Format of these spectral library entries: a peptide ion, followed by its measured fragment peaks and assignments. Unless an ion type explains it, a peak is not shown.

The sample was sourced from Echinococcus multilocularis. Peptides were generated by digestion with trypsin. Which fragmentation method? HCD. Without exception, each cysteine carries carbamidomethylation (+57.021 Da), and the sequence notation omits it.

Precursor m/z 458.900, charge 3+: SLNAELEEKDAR
102.055	71	Imm-E
158.093	156	y1-NH3
173.092	53	int AE-CO
173.129	999	a2
175.119	92	y1
186.087	186	int NA
201.087	59	int AE
201.124	100	b2
215.140	76	int EL-CO
243.133	46	int EL
246.156	534	y2
300.657	22	y5-H2O²⁺
314.169	22	int AEL
315.130	98	int NAE
315.168	23	b3
361.183	66	y3
365.181	24	y6-H2O²⁺
430.725	56	y7²⁺
486.244	52	y8-H2O²⁺
489.280	66	y4
495.248	39	y8²⁺
530.760	27	y9²⁺
579.274	49	y10-NH3²⁺
587.787	54	y10²⁺
618.321	116	y5
729.356	27	y6-H2O
747.362	185	y6
860.449	166	y7
971.485	32	y8-H2O
989.486	106	y8
Confidence in the match: almost certain, 99%

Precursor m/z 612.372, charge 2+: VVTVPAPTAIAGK
86.097	404	Imm-L/I
129.102	251	y1-H2O
130.086	90	y1-NH3
141.102	112	int PA-CO
147.113	137	y1
169.097	169	int PA
171.149	673	a2
173.129	292	int VT-CO
183.113	104	int VT-H2O
187.108	47	y2-NH3
197.128	43	int VP
199.144	635	b2
201.123	167	int VT
204.134	61	y2
252.135	59	int APT-H2O
256.165	88	int AIA
270.146	118	int APT
275.171	92	y3
282.181	999	b3-H2O
300.192	475	b3
329.200	127	y7²⁺
341.183	58	int APTA
381.251	139	b4-H2O
383.230	127	int PTAI
388.255	76	y4
413.246	103	y9²⁺
438.235	188	int PAPTA
454.268	88	y10-NH3²⁺
459.293	49	y5
551.318	182	int PAPTAI
657.394	453	y7
728.429	75	y8
825.482	845	y9
1025.595	78	y11
Confidence in the match: almost certain, 99%

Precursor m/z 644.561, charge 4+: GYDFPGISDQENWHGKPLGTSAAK
186.124	31	int GK
193.097	999	a2
195.088	29	int HG
218.150	89	y2
221.092	473	b2
268.165	133	int PGI
279.097	77	int YD
289.186	38	y3
323.180	38	int HGK
331.124	31	int SDQ
336.119	682	b3
355.197	43	int PGIS
372.716	57	y8²⁺
376.219	47	y4
470.226	103	int PGISD
477.266	28	y5
533.800	66	y11²⁺
534.289	112	y6
683.864	68	y13²⁺
698.351	180	y20³⁺
739.377	28	y14-H2O²⁺
744.426	413	y8
748.383	34	y14²⁺
803.406	34	y15-H2O²⁺
803.899	60	y15-NH3²⁺
812.414	95	y15²⁺
869.924	96	y16²⁺
872.517	36	y9
904.435	33	y17-H2O²⁺
904.930	42	y17-NH3²⁺
913.442	301	y17²⁺
929.542	208	y10
961.470	28	y18-NH3²⁺
969.983	61	y18²⁺
989.980	62	y19-NH3²⁺
998.495	186	y19²⁺
1047.018	46	y20²⁺
1066.609	100	y11
Confidence in the match: almost certain, 99%

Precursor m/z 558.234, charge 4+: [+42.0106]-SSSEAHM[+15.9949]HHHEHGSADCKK
157.061	218	int SS-H2O
175.071	392	int SS
189.085	302	a2
199.071	868	b2-H2O
217.081	276	b2
267.107	351	int HE
275.125	222	int HH
275.208	214	y2
286.103	550	b3-H2O
289.133	476	int CK
435.238	999	y3
451.710	235	y8²⁺
550.261	199	y4
584.756	587	y10²⁺
599.924	397	y15³⁺
600.246	231	b10²⁺
621.302	208	y5
700.957	266	y18³⁺
708.325	239	y6
765.351	740	y7
902.406	607	y8
Confidence in the match: almost certain, 98%

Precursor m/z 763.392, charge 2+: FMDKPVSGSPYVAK
120.081	304	Imm-F
129.102	999	y1-H2O
130.087	127	y1-NH3
136.076	167	Imm-Y
147.113	217	y1
169.134	82	int PV-CO
171.113	47	int VA
197.129	64	int PV
200.139	86	y2-H2O
218.150	289	y2
233.130	55	int PY-CO
244.129	501	int DK
251.122	425	a2
261.122	108	int PY
279.117	143	b2
317.219	121	y3
360.193	81	int PYV
375.169	68	int MDK
394.143	191	b3
428.212	116	int PVSGS
431.228	47	int PYVA
522.235	53	b4
566.827	55	y11²⁺
577.335	299	y5
721.390	103	y7
808.424	225	y8
907.493	68	y9
931.435	66	b9-H2O
949.442	96	b9
986.540	68	y10-H2O
1004.541	879	y10
1132.627	46	y11
1209.568	66	b11
1247.665	61	y12
Confidence in the match: almost certain, 99%

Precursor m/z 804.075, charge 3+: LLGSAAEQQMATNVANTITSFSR
175.119	361	y1
198.088	125	int GSA-H2O
199.181	552	a2
216.098	372	int GSA
227.176	286	b2
284.198	99	b3
287.135	160	int ATN
329.144	94	int AEQ
329.183	167	int NTI
409.217	96	y3
496.253	184	y4
597.298	673	y5
710.383	386	y6
811.437	234	y7
881.442	99	b9-NH3
898.469	232	b9
907.457	179	y8-H2O
925.473	654	y8
978.499	173	y9-H2O
979.504	205	y9-NH3
996.510	999	y9
1029.507	111	b10
1095.573	136	y10
1209.605	138	y11
Confidence in the match: almost certain, 99%